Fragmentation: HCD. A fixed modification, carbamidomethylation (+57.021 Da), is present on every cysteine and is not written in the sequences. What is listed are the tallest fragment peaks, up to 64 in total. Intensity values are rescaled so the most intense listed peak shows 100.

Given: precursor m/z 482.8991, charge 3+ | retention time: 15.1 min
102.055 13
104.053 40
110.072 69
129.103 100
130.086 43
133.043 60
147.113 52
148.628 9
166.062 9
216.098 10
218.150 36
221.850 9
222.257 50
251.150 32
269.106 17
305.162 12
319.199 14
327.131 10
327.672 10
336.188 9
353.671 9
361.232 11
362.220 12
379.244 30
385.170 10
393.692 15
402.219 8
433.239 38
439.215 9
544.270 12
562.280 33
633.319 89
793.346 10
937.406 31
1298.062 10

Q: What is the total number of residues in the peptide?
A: Residues: 13.

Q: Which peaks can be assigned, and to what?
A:
- y1 +K, 147.11
- y2 +A, 218.15
- y3 +T, 319.20
- y4 +N, 433.24
- y5 +E, 562.28
- y6 +A, 633.32
- y7 +C, 793.35
- y9 +GS, 937.41
- b3 +KIH, 379.24
- b6^2 +MGS, 327.67
- y1-H2O, 129.10
- y1-NH3, 130.09
- y5-H2O, 544.27
- b3-H2O, 361.23
- b3-NH3, 362.22
- NT internal, 216.10
- IH internal, 251.15
- HM internal, 269.11
- immonium E, 102.06
- immonium M, 104.05
- immonium H, 110.07
- immonium C(cam), 133.04

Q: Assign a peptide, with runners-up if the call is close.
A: KIHMGSCAENTAK
Probability: 99%

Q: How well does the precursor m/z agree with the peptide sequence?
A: m/z calculated: 482.8991. Resulting error: 0.0 ppm.